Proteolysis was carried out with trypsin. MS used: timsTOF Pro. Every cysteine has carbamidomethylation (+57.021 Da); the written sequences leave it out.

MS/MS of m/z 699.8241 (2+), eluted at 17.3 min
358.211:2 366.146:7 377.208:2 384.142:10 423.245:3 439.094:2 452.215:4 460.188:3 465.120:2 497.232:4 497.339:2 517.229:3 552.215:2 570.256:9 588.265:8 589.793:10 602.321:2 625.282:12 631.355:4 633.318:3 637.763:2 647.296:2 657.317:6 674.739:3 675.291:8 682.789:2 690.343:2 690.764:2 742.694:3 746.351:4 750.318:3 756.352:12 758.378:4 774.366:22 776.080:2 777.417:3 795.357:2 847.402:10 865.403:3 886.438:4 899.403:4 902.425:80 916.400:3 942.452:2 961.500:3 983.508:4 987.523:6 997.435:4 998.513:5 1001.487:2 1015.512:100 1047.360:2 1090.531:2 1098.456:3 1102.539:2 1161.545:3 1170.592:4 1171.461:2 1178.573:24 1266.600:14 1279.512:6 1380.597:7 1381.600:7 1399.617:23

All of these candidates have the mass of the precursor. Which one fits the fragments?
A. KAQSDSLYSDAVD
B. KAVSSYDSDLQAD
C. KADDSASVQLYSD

Answer: C (KADDSASVQLYSD).

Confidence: high
Peak identities: 384.142: y3; 497.232: y4; 517.229: b5; 570.256: b6-H2O; 588.265: b6; 589.793: b11^2; 625.282: y5; 675.291: b7; 756.352: b8-H2O; 774.366: b8; 865.403: y8-NH3; 902.425: b9; 1015.512: b10; 1161.545: b11-NH3; 1178.573: b11